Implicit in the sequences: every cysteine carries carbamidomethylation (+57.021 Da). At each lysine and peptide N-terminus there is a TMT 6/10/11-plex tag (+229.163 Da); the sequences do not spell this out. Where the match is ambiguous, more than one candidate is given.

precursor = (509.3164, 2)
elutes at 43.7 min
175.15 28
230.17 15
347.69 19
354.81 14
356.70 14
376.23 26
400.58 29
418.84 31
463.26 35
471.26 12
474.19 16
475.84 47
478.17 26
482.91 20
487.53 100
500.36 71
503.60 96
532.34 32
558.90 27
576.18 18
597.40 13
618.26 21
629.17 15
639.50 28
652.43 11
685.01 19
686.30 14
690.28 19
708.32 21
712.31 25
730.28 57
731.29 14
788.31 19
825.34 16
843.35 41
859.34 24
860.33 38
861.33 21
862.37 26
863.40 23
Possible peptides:
1) GLAGTTIR | 0.99
Modified residues: only the fixed ones | Elemental formula: C41[13C]4H81N12[15N]O13 | Precursor error: +0.1 ppm | Share of listed intensity explained: 25% | Bonds covered: 5 of 7 | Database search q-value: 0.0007 | Protein match: APC membrane recruitment protein 2 (Amer2, Q8CCJ4) | Position in protein: 654-661 | Organism: Mus musculus
What each peak is:
175.15 28 "y1"
230.17 15 "n/a"
347.69 19 "n/a"
354.81 14 "n/a"
356.70 14 "n/a"
376.23 26 "n/a"
400.58 29 "n/a"
418.84 31 "n/a"
463.26 35 "n/a"
471.26 12 "b3"
474.19 16 "n/a"
475.84 47 "n/a"
478.17 26 "n/a"
482.91 20 "n/a"
487.53 100 "n/a"
500.36 71 "precursor-H2O++"
503.60 96 "n/a"
532.34 32 "n/a"
558.90 27 "n/a"
576.18 18 "n/a"
597.40 13 "n/a"
618.26 21 "y6"
629.17 15 "b5"
639.50 28 "n/a"
652.43 11 "n/a"
685.01 19 "n/a"
686.30 14 "n/a"
690.28 19 "n/a"
708.32 21 "n/a"
712.31 25 "b6-H2O"
730.28 57 "b6"
731.29 14 "n/a"
788.31 19 "n/a"
825.34 16 "b7-H2O"
843.35 41 "b7"
859.34 24 "n/a"
860.33 38 "n/a"
861.33 21 "n/a"
862.37 26 "n/a"
863.40 23 "n/a"

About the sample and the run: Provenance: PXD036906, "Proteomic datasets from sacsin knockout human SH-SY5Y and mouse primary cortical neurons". In terms of species, the sample is from Mus musculus. enzyme=trypsin. The method of fragmentation was CID. The fragment scans are low resolution (about ±0.5 m/z).